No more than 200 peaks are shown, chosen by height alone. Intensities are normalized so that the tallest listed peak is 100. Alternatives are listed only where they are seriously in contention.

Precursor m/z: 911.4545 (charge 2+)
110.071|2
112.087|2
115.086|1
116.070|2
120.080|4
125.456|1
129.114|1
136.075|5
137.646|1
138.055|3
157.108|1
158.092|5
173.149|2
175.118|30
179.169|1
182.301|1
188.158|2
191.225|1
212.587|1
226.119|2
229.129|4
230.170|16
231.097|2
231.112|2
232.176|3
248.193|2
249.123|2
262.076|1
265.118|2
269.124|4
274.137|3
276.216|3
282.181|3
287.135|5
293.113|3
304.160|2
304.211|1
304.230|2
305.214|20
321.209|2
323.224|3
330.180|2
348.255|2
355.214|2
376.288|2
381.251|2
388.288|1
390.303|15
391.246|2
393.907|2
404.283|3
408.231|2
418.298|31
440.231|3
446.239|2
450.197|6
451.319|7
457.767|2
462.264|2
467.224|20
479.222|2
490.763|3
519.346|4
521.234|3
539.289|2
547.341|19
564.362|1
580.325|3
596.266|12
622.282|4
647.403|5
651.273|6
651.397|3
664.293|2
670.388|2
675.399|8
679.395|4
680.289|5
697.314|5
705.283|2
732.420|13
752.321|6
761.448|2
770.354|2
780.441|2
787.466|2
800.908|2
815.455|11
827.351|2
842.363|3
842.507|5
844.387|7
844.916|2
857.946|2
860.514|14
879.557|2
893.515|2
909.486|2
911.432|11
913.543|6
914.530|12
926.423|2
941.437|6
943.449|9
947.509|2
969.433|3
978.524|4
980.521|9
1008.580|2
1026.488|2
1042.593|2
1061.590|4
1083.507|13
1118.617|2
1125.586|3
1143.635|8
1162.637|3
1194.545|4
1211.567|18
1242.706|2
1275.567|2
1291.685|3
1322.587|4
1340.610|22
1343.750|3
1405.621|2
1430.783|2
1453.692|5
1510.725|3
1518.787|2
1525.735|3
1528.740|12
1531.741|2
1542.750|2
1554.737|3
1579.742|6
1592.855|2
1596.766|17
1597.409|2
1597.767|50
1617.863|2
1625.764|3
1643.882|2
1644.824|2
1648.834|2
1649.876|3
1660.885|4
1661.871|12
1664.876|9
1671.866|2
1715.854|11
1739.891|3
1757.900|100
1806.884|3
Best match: (tmtpro)-LEQGM(ox)VFTEYER
Match confidence: confident
Also possible: none
Formula: C74[13C]7H125N17[15N]2O26S
Error: +0.3 ppm
Matched intensity: 39%
Bonds covered: 11 of 11
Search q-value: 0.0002
Source protein: Tyrosine-protein phosphatase non-receptor type 21 (Ptpn21, Q62136)
Position in protein: 893-904
Residues whose order the peaks leave open: none
Ion assignments:
  112.087 R-NH3 immonium
  120.080 F immonium
  129.114 R immonium
  136.075 Y immonium
  157.108 y1-H2O
  158.092 y1-NH3
  175.118 y1
  287.135 y2-NH3
  304.160 y2
  305.214 whole tag
  390.303 a1
  418.298 b1
  450.197 y3-NH3
  467.224 y3
  519.346 a2
  547.341 b2
  596.266 y4
  647.403 a3
  675.399 b3
  680.289 y5-NH3
  697.314 y5
  732.420 b4
  815.455 b5-CH4SO
  827.351 y6-NH3
  844.387 y6
  914.530 b6-CH4SO
  926.423 y7-NH3
  943.449 y7
  978.524 b6
  1026.488 y8-CH4SO
  1061.590 b7-CH4SO
  1083.507 y9-CH4SO
  1125.586 b7
  1162.637 b8-CH4SO
  1211.567 y10-CH4SO
  1275.567 y10
  1291.685 b9-CH4SO
  1340.610 y11-CH4SO

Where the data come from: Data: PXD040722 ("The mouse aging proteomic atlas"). Sample species: Mus musculus. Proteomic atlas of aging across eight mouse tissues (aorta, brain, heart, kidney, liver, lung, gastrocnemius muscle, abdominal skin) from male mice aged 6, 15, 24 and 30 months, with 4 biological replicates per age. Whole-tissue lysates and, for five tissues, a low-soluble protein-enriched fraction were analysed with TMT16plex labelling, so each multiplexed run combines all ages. Enzymatic digestion was performed using trypsin. Mass spectrometer used: Orbitrap Fusion Lumos.